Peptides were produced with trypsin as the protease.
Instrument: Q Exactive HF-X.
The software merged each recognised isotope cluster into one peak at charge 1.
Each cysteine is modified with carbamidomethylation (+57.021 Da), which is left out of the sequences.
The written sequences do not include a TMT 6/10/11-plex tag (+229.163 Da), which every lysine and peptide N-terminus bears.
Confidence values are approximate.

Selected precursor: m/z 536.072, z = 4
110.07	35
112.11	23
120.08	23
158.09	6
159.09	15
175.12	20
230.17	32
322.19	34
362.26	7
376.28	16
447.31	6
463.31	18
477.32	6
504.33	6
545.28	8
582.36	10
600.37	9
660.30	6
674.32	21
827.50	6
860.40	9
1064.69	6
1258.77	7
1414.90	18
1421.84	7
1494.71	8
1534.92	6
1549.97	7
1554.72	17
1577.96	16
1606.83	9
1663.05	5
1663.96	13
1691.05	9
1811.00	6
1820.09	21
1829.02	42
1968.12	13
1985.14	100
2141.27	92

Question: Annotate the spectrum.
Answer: 175.12 = y_1 +R | 322.19 = y_2 +F | 1414.90 = b_6 | 1577.96 = b_7 +Y | 1691.05 = b_8 +L | 1820.09 = b_9 +E | 158.09 = y_1-NH3 | 1549.97 = a_7 | 1663.05 = a_8 | 2141.27 = precursor | 120.08 = F immonium | 230.17 = tag ion

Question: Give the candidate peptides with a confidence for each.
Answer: LKNNKEYLEFR, probability 99%